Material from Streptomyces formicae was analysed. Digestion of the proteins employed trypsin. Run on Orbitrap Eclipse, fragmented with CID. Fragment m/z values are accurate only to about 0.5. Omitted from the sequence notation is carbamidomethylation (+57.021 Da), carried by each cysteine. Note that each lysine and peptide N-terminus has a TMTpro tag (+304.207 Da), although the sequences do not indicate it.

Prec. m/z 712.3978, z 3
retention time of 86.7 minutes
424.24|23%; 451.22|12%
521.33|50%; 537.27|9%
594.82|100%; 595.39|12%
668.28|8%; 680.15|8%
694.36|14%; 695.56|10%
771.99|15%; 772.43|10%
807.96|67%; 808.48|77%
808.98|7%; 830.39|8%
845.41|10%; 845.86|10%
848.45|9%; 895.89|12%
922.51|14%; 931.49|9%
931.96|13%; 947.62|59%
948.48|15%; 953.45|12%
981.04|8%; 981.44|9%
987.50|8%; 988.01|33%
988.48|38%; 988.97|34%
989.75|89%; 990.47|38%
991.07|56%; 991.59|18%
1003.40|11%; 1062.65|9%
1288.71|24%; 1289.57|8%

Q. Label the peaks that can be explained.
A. 424.24 = b5(2+); 521.33 = b2; 537.27 = b7(2+); 594.82 = b8(2+); 680.15 = b10(2+); 771.99 = b12(2+); 807.96 = y15(2+); 845.86 = b13(2+); 848.45 = y8; 895.89 = b14(2+); 922.51 = b15-H2O(2+); 931.96 = b15(2+); 947.62 = y9; 948.48 = y9+i; 981.44 = b16(2+); 1062.65 = y10; 1288.71 = y12; 1289.57 = y12+i

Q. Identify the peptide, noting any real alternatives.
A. TDVARPEDVAALFTAVR (prob. 99%)

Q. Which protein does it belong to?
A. Putative oxidoreductase (KY5_2289, A0A291Q748), residues 65 to 81.